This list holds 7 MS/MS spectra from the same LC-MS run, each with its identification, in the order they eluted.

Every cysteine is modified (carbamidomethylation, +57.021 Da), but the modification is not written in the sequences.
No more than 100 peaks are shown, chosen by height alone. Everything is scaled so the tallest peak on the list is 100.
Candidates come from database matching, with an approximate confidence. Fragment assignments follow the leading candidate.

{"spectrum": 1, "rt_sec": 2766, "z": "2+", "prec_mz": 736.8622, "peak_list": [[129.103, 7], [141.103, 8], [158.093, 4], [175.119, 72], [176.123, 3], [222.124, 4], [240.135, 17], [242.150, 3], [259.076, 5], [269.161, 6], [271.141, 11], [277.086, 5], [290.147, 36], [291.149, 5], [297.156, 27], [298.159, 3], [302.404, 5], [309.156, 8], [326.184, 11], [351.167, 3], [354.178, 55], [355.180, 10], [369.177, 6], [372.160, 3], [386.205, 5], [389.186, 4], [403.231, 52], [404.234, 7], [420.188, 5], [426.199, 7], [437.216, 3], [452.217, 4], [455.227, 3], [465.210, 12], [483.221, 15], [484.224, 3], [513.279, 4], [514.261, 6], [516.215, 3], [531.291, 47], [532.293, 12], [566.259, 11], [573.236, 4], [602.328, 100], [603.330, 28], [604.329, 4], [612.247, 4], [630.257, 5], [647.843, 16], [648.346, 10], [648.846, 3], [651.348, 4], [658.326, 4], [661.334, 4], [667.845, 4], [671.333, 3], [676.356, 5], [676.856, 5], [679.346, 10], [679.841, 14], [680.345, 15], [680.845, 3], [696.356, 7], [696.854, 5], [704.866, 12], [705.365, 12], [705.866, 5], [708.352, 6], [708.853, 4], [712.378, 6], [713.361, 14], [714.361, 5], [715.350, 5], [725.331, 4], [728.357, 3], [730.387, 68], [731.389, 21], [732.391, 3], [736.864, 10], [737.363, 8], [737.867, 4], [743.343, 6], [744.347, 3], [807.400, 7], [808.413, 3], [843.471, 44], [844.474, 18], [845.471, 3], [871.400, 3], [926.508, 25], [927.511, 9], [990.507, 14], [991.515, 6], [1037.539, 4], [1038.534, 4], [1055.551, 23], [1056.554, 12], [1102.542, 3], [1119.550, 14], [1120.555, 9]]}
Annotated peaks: [(175.12, "y1"), (290.15, "y2"), (403.23, "y3"), (531.29, "y4"), (602.33, "y5"), (730.39, "y6"), (843.47, "y7"), (990.51, "y8"), (1119.55, "y9"), (354.18, "b2"), (483.22, "b3"), (630.26, "b4"), (743.34, "b5"), (871.40, "b6"), (158.09, "y1-NH3"), (386.21, "y3-NH3"), (513.28, "y4-H2O"), (514.26, "y4-NH3"), (712.38, "y6-H2O"), (713.36, "y6-NH3"), (926.51, "y8-CH4SO"), (1055.55, "y9-CH4SO"), (465.21, "b3-H2O"), (566.26, "b4-CH4SO"), (612.25, "b4-H2O"), (679.35, "b5-CH4SO"), (725.33, "b5-H2O"), (807.40, "b6-CH4SO"), (326.18, "a2"), (455.23, "a3"), (715.35, "a5"), (704.87, "precursor-CH4SO^2"), (728.36, "precursor-NH3^2"), (736.86, "precursor^2"), (242.15, "int(LQ)"), (259.08, "int(EM(+15.99)-H2O)"), (277.09, "int(EM(+15.99))"), (389.19, "int(M(+15.99)LQ)"), (176.12, "y1+i"), (291.15, "y2+i"), (355.18, "b2+i"), (404.23, "y3+i"), (484.22, "b3+i"), (532.29, "y4+i"), (603.33, "y5+i"), (604.33, "y5+2i"), (705.37, "precursor-CH4SO^2+i"), (705.87, "precursor-CH4SO^2+2i"), (714.36, "y6-NH3+i"), (731.39, "y6+i"), (732.39, "y6+2i"), (737.36, "precursor^2+i"), (737.87, "precursor^2+2i"), (744.35, "b5+i"), (844.47, "y7+i"), (845.47, "y7+2i"), (927.51, "y8-CH4SO+i"), (991.52, "y8+i"), (1056.55, "y9-CH4SO+i"), (1120.56, "y9+i")]
Putative peptide: (-17.03)-QK(+114.04)EM(+15.99)LQAQLDR (prob. 0.99)
Molecular formula: C60H101N19O22S; Monoisotopic mass: 1471.7089 Da; Cleavages seen: 9 of 10; Residues the ladder does not order: Q1-K2

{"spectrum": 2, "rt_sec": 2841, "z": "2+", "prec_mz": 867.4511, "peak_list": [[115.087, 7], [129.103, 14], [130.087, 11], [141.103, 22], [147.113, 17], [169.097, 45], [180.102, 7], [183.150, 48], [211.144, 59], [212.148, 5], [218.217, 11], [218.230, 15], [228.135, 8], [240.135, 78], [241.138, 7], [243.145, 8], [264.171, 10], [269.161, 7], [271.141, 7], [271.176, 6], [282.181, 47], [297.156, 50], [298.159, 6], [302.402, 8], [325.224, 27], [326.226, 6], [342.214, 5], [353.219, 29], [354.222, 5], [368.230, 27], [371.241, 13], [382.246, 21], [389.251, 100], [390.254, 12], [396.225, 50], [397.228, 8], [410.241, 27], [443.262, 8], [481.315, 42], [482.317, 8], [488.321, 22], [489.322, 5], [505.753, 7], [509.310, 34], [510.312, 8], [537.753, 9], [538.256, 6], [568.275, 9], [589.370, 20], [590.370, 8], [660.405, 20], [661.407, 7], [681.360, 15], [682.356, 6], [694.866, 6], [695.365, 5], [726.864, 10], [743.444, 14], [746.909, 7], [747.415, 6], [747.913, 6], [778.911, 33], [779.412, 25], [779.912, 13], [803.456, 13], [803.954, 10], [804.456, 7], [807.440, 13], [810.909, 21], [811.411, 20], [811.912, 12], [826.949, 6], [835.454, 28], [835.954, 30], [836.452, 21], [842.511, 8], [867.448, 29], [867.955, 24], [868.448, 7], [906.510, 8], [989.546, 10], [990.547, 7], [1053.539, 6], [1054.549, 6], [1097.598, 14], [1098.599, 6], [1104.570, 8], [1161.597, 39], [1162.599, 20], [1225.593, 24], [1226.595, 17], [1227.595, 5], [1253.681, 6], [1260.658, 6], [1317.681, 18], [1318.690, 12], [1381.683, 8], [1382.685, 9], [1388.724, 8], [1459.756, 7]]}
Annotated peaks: [(147.11, "y1"), (389.25, "y2"), (488.32, "y3"), (589.37, "y4"), (660.41, "y5"), (807.44, "y6"), (906.51, "y7"), (1053.54, "y8"), (1225.59, "y10"), (1381.68, "y12"), (726.86, "y13^2"), (810.91, "y15^2"), (211.14, "b2"), (282.18, "b3"), (353.22, "b4"), (410.24, "b5"), (509.31, "b6"), (681.36, "b8"), (129.10, "y1-H2O"), (130.09, "y1-NH3"), (371.24, "y2-H2O"), (743.44, "y6-CH4SO"), (842.51, "y7-CH4SO"), (989.55, "y8-CH4SO"), (1104.57, "y9-CH4SO"), (1161.60, "y10-CH4SO"), (1260.66, "y11-CH4SO"), (1317.68, "y12-CH4SO"), (1388.72, "y13-CH4SO"), (694.87, "y13-CH4SO^2"), (1459.76, "y14-CH4SO"), (778.91, "y15-CH4SO^2"), (264.17, "b3-H2O"), (183.15, "a2"), (325.22, "a4"), (382.25, "a5"), (481.32, "a6"), (835.45, "precursor-CH4SO^2"), (867.45, "precursor^2"), (141.10, "int(PA-CO)"), (169.10, "int(PA)"), (228.14, "int(AGV)"), (240.14, "int(PAA)"), (297.16, "int(PAAG)"), (342.21, "int(VK(+114.04))"), (396.23, "int(PAAGV)"), (443.26, "int(TVK(+114.04))"), (212.15, "b2+i"), (241.14, "int(PAA)+i"), (298.16, "int(PAAG)+i"), (326.23, "a4+i"), (354.22, "b4+i"), (390.25, "y2+i"), (397.23, "int(PAAGV)+i"), (482.32, "a6+i"), (489.32, "y3+i"), (510.31, "b6+i"), (590.37, "y4+i"), (661.41, "y5+i"), (695.37, "y13-CH4SO^2+i"), (779.41, "y15-CH4SO^2+i"), (779.91, "y15-CH4SO^2+2i"), (811.41, "y15^2+i"), (811.91, "y15^2+2i"), (835.95, "precursor-CH4SO^2+i"), (836.45, "precursor-CH4SO^2+2i"), (867.96, "precursor^2+i"), (990.55, "y8-CH4SO+i"), (1054.55, "y8+i"), (1162.60, "y10-CH4SO+i"), (1226.60, "y10+i"), (1227.60, "y10+2i"), (1318.69, "y12-CH4SO+i"), (1382.69, "y12+i")]
Putative peptide: LPAAGVGDM(+15.99)VM(+15.99)ATVK(+114.04)K (prob. 0.99)
Molecular formula: C73H128N20O24S2; Monoisotopic mass: 1732.8852 Da; Cleavages seen: 14 of 15; Residues the ladder does not order: G7-D8

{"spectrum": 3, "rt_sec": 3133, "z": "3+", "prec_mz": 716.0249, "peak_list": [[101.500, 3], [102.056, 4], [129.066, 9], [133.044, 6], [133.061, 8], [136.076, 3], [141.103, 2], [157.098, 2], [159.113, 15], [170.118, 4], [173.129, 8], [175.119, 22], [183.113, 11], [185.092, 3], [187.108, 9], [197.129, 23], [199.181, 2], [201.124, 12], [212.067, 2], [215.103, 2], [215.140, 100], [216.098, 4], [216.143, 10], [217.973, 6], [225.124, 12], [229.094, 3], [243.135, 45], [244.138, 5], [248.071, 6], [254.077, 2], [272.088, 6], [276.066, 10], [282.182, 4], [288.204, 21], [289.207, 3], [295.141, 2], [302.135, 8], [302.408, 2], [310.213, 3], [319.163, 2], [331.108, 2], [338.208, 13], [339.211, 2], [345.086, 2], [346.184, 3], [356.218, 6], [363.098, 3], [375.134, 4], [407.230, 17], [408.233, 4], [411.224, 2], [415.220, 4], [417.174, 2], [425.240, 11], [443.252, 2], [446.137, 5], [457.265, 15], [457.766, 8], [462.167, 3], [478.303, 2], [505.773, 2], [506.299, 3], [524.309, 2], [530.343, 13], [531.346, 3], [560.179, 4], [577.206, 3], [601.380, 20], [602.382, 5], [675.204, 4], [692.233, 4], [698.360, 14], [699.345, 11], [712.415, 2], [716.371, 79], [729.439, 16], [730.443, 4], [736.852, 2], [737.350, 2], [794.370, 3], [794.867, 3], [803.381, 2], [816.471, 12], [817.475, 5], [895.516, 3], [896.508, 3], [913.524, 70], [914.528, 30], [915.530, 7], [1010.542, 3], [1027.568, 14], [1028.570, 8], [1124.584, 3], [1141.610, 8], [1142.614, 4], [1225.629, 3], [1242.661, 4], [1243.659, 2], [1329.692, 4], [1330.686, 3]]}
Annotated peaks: [(175.12, "y1"), (288.20, "y2"), (530.34, "y3"), (601.38, "y4"), (729.44, "y5"), (816.47, "y6"), (913.52, "y7"), (457.27, "y7^2"), (1027.57, "y8"), (1141.61, "y9"), (1242.66, "y10"), (1329.69, "y11"), (243.14, "b2"), (356.22, "b3"), (443.25, "b4"), (712.42, "y5-NH3"), (895.52, "y7-H2O"), (1010.54, "y8-NH3"), (505.77, "y8-NH3^2"), (1124.58, "y9-NH3"), (1225.63, "y10-NH3"), (736.85, "y12-NH3^2"), (794.37, "y13-NH3^2"), (225.12, "b2-H2O"), (338.21, "b3-H2O"), (425.24, "b4-H2O"), (524.31, "b5-H2O"), (102.06, "a1"), (215.14, "a2"), (157.10, "int(PS-CO)"), (159.11, "int(SV-CO)"), (173.13, "int(LS-CO)"), (183.11, "int(LS-H2O)"), (185.09, "int(PS)"), (187.11, "int(SV)"), (201.12, "int(LS)"), (215.10, "int(VD)"), (216.10, "int(TN)"), (229.09, "int(NN)"), (248.07, "int(CS)"), (276.07, "int(DC)"), (302.14, "int(SVD)"), (345.09, "int(DCS-H2O)"), (363.10, "int(DCS)"), (375.13, "int(VDC)"), (415.22, "int(LSVD)"), (417.17, "int(STNN)"), (462.17, "int(SVDC)"), (133.04, "immonium C(cam)"), (216.14, "a2+i"), (244.14, "b2+i"), (289.21, "y2+i"), (339.21, "b3-H2O+i"), (457.77, "y7^2+i"), (531.35, "y3+i"), (602.38, "y4+i"), (730.44, "y5+i"), (737.35, "y12-NH3^2+i"), (794.87, "y13-NH3^2+i"), (817.48, "y6+i"), (914.53, "y7+i"), (915.53, "y7+2i"), (1028.57, "y8+i"), (1142.61, "y9+i"), (1243.66, "y10+i"), (1330.69, "y11+i")]
Putative peptide: EILSVDCSTNNPSQAK(+114.04)LR (prob. 0.99)
Molecular formula: C87H148N28O33S; Monoisotopic mass: 2145.0484 Da; Cleavages seen: 14 of 17; Residues the ladder does not order: E1-I2, V5-C7

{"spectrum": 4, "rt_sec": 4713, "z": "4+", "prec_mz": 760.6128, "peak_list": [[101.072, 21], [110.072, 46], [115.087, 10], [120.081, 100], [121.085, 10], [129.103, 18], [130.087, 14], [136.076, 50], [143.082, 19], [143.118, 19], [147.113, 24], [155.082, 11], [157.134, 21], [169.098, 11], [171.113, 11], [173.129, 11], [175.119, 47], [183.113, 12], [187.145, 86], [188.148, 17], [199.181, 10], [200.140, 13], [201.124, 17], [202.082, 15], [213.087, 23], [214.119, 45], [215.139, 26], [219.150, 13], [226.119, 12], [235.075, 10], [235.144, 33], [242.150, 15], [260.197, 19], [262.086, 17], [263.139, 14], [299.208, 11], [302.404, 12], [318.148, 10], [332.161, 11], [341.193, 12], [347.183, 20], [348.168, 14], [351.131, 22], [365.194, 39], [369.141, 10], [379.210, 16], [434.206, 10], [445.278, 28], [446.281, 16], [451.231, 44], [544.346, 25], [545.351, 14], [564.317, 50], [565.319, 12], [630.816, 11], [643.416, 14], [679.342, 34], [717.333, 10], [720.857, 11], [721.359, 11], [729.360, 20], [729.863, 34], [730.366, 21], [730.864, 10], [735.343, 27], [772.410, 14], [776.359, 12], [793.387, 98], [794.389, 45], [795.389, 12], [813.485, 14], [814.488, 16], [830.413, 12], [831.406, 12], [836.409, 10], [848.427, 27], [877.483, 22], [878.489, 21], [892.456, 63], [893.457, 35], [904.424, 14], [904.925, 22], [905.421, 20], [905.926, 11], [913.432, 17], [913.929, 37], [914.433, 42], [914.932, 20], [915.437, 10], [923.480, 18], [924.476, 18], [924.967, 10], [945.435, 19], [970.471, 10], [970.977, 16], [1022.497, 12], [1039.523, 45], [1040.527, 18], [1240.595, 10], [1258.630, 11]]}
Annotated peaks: [(175.12, "y1"), (451.23, "y3"), (226.12, "y3^2"), (564.32, "y4"), (679.34, "y5"), (793.39, "y6"), (892.46, "y7"), (1039.52, "y8"), (1240.60, "y10"), (365.19, "b3"), (735.34, "b7"), (848.43, "b8"), (1022.50, "b10"), (434.21, "y3-NH3"), (776.36, "y6-NH3"), (347.18, "b3-H2O"), (348.17, "b3-NH3"), (717.33, "b7-H2O"), (830.41, "b8-H2O"), (831.41, "b8-NH3"), (101.07, "a1"), (200.14, "a2"), (143.12, "int(GI-CO)"), (171.11, "int(GI)"), (173.13, "int(IS-CO)"), (183.11, "int(IS-H2O)"), (201.12, "int(IS)"), (202.08, "int(NS)"), (213.09, "int(PD)"), (214.12, "int(VN)"), (262.09, "int(M(+15.99)N)"), (318.15, "int(M(+15.99)GI)"), (110.07, "immonium H"), (120.08, "immonium F"), (121.09, "immonium F+i"), (565.32, "y4+i"), (794.39, "y6+i"), (795.39, "y6+2i"), (893.46, "y7+i"), (1040.53, "y8+i")]
Putative peptide: QVHPDTGISSK(+114.04)AM(+15.99)GIM(+15.99)NSFVNDIFER (prob. 0.99)
Molecular formula: C129H203N37O44S2; Monoisotopic mass: 3038.4226 Da; Cleavages seen: 12 of 25; Residues the ladder does not order: Q1-H3, P4-G7, K11-M16, N17-S18, F24-E25

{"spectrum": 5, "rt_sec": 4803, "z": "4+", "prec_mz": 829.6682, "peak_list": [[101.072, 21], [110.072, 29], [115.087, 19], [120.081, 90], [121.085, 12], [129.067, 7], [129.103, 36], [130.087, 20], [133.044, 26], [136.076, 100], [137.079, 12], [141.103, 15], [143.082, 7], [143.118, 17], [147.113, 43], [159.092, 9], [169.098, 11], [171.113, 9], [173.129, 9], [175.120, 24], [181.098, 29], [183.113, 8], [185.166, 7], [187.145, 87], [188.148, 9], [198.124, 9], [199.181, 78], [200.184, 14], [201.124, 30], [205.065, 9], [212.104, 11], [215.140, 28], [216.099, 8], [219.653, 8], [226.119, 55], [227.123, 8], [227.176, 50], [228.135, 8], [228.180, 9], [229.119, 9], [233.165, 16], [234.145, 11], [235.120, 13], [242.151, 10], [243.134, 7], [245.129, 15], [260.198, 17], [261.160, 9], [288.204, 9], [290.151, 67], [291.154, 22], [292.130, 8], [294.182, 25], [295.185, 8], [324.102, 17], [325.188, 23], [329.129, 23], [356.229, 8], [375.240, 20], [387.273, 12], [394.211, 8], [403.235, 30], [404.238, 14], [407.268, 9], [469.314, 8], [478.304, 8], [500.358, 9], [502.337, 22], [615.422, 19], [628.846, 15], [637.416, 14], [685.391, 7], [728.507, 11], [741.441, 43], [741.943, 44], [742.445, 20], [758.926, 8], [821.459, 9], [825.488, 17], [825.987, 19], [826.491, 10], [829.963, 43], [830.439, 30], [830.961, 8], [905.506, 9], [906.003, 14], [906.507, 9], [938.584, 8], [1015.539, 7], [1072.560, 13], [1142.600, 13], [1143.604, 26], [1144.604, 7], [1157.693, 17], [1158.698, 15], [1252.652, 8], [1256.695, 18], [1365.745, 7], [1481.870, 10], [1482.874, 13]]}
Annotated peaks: [(147.11, "y1"), (260.20, "y2"), (502.34, "y3"), (615.42, "y4"), (728.51, "y5"), (1157.69, "y9"), (1481.87, "y12"), (741.44, "y12^2"), (825.49, "y14^2"), (905.51, "y15^2"), (227.18, "b2"), (129.10, "y1-H2O"), (130.09, "y1-NH3"), (199.18, "a2"), (212.10, "int(GGP)"), (216.10, "int(TGG)"), (292.13, "int(GAY)"), (325.19, "int(PQV)"), (329.13, "int(CPA)"), (394.21, "int(PAPQ)"), (469.31, "int(LLK(+114.04))"), (101.07, "immonium Q"), (133.04, "immonium C(cam)"), (136.08, "immonium Y"), (137.08, "immonium Y+i"), (200.18, "a2+i"), (228.18, "b2+i"), (741.94, "y12^2+i"), (742.45, "y12^2+2i"), (825.99, "y14^2+i"), (826.49, "y14^2+2i"), (906.00, "y15^2+i"), (906.51, "y15^2+2i"), (1158.70, "y9+i"), (1482.87, "y12+i")]
Putative peptide: LLEGDGGPNTGGM(+15.99)GAYCPAPQVSNDLLLK(+114.04)IK (prob. 0.90)
Molecular formula: C142H231N39O48S2; Monoisotopic mass: 3314.6275 Da; Cleavages seen: 10 of 30; Residues the ladder does not order: E3-Y16, P18-A19, P20-V22, S23-L26

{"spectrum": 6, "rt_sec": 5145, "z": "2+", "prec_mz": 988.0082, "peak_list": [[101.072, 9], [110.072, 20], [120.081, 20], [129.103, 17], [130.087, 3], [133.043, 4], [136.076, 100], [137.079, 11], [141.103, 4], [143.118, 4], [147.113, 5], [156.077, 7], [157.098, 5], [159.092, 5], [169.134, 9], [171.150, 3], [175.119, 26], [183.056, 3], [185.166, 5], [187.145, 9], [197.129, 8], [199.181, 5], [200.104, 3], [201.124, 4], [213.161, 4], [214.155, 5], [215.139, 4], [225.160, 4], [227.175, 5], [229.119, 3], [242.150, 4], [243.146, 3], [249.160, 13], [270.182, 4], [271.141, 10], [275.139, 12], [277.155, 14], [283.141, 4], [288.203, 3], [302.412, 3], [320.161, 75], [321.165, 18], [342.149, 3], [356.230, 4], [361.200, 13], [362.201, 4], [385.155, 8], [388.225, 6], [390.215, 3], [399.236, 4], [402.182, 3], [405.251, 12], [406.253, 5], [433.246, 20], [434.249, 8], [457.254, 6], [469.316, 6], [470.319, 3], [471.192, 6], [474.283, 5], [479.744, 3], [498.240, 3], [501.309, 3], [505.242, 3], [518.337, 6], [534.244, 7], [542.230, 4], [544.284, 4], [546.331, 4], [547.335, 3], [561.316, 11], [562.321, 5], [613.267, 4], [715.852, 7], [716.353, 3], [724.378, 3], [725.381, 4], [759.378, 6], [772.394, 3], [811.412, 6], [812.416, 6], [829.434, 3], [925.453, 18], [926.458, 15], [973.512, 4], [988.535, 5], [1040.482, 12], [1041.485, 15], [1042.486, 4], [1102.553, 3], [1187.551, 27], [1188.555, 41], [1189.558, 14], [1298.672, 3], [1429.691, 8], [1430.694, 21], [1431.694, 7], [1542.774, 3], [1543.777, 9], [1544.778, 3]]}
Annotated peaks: [(175.12, "y1"), (361.20, "y2"), (474.28, "y3"), (561.32, "y4"), (724.38, "y5"), (811.41, "y6"), (925.45, "y7"), (1040.48, "y8"), (1187.55, "y9"), (1429.69, "y10"), (1542.77, "y11"), (157.10, "b2"), (320.16, "b3"), (433.25, "b4"), (546.33, "b5"), (457.25, "y3-NH3"), (544.28, "y4-NH3"), (129.10, "a2"), (405.25, "a4"), (518.34, "a5"), (199.18, "int(LL-CO)"), (201.12, "int(SL)"), (227.18, "int(LL)"), (249.16, "int(YL-CO)"), (277.16, "int(YL)"), (356.23, "int(LK(+114.04))"), (390.22, "int(K(+114.04)F)"), (469.32, "int(LLK(+114.04))"), (505.24, "int(K(+114.04)FD)"), (120.08, "immonium F"), (136.08, "immonium Y"), (159.09, "immonium W"), (137.08, "immonium Y+i"), (321.17, "b3+i"), (362.20, "y2+i"), (406.25, "a4+i"), (434.25, "b4+i"), (470.32, "int(LLK(+114.04))+i"), (562.32, "y4+i"), (812.42, "y6+i"), (926.46, "y7+i"), (1041.49, "y8+i"), (1042.49, "y8+2i")]
Putative peptide: GVYLLK(+114.04)FDNSYSLWR (prob. 0.99)
Molecular formula: C93H135N23O25; Monoisotopic mass: 1973.9999 Da; Cleavages seen: 13 of 14; Residues the ladder does not order: G1-V2

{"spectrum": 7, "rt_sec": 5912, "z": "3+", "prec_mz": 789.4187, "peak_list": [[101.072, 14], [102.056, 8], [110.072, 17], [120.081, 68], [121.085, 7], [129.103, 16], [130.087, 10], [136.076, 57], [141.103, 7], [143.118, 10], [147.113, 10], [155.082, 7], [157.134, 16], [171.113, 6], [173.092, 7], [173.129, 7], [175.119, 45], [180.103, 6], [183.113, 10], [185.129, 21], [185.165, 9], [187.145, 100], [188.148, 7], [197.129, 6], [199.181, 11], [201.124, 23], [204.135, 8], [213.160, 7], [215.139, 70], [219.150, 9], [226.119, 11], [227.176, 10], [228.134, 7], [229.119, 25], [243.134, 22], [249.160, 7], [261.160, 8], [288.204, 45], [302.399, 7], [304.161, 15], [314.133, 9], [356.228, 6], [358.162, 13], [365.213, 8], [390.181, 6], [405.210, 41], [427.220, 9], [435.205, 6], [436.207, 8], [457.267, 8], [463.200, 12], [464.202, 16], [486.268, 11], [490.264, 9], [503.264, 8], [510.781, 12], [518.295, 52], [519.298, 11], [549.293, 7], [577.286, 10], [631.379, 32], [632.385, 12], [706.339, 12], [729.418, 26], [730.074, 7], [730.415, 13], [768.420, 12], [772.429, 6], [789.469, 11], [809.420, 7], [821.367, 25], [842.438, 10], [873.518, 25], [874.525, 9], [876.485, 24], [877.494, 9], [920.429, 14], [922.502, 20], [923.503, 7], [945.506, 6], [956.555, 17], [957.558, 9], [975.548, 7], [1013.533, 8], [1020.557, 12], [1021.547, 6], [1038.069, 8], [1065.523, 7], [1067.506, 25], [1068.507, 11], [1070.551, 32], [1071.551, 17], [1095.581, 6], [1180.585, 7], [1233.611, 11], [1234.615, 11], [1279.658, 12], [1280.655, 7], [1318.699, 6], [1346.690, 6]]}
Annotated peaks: [(175.12, "y1"), (304.16, "y2"), (405.21, "y3"), (518.30, "y4"), (631.38, "y5"), (873.52, "y6"), (1020.56, "y7"), (510.78, "y7^2"), (229.12, "b2"), (1070.55, "b10"), (1233.61, "b11"), (1346.69, "b12"), (956.56, "y7-CH4SO"), (201.12, "a2"), (1318.70, "a12"), (457.27, "int(ILTE)"), (486.27, "int(RDLT)"), (503.26, "int(LM(+15.99)K(+114.04))"), (102.06, "immonium E"), (136.08, "immonium Y"), (519.30, "y4+i"), (632.39, "y5+i"), (874.53, "y6+i"), (957.56, "y7-CH4SO+i"), (1071.55, "b10+i"), (1234.62, "b11+i")]
Putative peptide: LDLAGRDLTDYLM(+15.99)K(+114.04)ILTER (prob. 0.98)
Molecular formula: C102H172N28O34S; Monoisotopic mass: 2365.2311 Da; Cleavages seen: 10 of 18; Residues the ladder does not order: L1-D2, L3-D10

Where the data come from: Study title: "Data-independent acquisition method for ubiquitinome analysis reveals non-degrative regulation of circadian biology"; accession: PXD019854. The biological source of the sample is Homo sapiens. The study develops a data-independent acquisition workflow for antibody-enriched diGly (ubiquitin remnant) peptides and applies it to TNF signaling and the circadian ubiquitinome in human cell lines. Experimental condition: strain: U2OS; material: cells; treatment: MG132 (proteasome inhibitor); dose: 10 µM; time: 4 h; medium: DMEM with 10% fetal bovine serum; extract: diGly (K-ε-GG) antibody enrichment; fraction: pool P2. For digestion, trypsin was used. For these measurements the instrument was Q Exactive and fragmentation was done by HCD.